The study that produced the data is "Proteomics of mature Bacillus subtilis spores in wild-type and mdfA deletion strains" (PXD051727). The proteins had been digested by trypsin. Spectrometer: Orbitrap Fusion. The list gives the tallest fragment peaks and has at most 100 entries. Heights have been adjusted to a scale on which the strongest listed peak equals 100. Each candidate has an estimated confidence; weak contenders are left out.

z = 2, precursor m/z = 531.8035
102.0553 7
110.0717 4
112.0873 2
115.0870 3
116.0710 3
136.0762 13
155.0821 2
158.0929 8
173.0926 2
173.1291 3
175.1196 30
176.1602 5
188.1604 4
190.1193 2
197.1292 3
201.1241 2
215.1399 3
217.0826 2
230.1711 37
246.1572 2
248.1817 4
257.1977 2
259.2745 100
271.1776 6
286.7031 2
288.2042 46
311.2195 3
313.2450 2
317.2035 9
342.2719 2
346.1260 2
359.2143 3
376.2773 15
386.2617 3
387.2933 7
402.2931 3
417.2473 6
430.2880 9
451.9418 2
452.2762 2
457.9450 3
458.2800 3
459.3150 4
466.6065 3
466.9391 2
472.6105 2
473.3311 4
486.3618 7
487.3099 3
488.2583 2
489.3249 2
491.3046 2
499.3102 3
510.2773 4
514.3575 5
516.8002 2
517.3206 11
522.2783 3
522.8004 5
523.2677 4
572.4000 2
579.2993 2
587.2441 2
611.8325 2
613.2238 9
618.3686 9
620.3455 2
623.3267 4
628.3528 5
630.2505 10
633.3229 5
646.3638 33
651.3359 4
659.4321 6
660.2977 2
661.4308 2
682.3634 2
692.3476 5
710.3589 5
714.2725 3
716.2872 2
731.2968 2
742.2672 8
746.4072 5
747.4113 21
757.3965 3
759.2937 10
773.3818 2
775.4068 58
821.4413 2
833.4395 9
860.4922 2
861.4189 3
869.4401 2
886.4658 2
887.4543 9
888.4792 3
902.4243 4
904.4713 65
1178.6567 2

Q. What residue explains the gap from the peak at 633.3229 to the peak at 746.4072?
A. The match is leucine or isoleucine (L/I): gap 113.0843, residue mass 113.0841.

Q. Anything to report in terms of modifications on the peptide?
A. Yes: a TMT 6/10/11-plex tag on the N-terminus.

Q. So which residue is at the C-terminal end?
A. That is arginine (R).

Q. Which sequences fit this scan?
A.
1) [TMT6plex]-SLSEEIR, 0.99

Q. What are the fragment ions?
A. 775.4068 b5; 288.2042 y2; 230.1711 tag ion; 646.3638 b4; 175.1196 y1; 747.4113 a5; 517.3206 b3; 430.2880 b2; 317.2035 b1; 618.3686 a4; 158.0929 y1-17; 102.0553 immonium E; 271.1776 y2-17; 417.2473 y3; 746.4072 y6; 633.3229 y5; 522.8004 precursor-18^2+; 628.3528 b4-18; 402.2931 a2; 499.3102 b3-18; 757.3965 b5-18; 346.1260 internal SEE; 112.0873 immonium R-17; 489.3249 a3

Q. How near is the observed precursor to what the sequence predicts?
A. theoretical_mz=531.8033; error=+0.4 ppm.